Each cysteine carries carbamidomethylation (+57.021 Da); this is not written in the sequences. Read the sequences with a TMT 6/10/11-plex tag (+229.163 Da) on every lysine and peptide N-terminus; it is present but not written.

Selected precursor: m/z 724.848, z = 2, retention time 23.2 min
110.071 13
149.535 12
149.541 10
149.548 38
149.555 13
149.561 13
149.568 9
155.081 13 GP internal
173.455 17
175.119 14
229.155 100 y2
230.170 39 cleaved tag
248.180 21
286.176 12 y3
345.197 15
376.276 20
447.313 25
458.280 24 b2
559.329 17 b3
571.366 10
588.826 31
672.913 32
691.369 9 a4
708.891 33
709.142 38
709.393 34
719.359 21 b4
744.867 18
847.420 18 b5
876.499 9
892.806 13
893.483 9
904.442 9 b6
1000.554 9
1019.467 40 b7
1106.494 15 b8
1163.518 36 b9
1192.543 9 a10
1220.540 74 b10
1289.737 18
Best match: IDTCQGDSGGPL 0.98
PTMs: only the fixed ones | Explained intensity: 48% | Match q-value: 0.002 | Protein match: Acrosin (ACR, P10323) | Species: Homo sapiens | Neutral mass: 1447.681 Da | Cleavage: one end was not made by the enzyme | Residues the ladder does not order: I1-D2, P11-L12

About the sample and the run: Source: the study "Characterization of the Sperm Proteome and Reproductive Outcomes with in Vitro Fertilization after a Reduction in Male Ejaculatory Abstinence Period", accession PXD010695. Source species: Homo sapiens. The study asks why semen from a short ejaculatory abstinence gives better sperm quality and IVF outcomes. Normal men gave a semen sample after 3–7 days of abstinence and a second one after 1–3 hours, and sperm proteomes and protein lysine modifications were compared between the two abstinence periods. enzyme=trypsin. The peptide ions were fragmented by HCD; the mass spectrometer was Orbitrap Fusion.